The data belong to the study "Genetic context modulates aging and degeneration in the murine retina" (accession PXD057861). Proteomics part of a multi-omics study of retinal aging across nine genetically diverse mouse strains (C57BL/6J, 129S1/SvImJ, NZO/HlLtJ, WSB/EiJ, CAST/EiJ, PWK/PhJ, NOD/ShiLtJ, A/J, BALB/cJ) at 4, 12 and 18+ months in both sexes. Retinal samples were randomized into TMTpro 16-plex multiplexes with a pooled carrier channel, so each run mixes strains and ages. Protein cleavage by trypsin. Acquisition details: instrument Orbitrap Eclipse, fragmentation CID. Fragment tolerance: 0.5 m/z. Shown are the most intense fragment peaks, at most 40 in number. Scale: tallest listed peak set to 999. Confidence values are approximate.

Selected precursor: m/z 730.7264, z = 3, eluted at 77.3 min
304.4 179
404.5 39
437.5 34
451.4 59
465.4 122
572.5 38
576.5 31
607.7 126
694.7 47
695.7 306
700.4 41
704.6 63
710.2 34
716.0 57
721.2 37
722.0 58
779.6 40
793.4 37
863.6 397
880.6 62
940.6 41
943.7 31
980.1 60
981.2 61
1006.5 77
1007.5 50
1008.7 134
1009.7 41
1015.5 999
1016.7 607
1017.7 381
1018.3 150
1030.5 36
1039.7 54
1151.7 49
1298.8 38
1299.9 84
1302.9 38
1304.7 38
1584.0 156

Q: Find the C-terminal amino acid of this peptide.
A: Residue: arginine (R).

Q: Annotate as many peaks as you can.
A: {"y2²⁺": 304.4, "a1": 437.5, "b1": 465.4, "y2": 607.7, "y3-H2O": 704.6, "b4": 793.4, "y13²⁺": 863.6, "y5": 880.6, "b5": 940.6, "b13²⁺": 1008.7, "b6": 1039.7, "y8": 1151.7, "b12": 1584.0}

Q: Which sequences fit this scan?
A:
* [+304.2071]-C[+57.0215]PAC[+57.0215]FVGTITGDK[+304.2071]R - 0.99

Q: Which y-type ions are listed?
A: y2, y5, y8 and y13.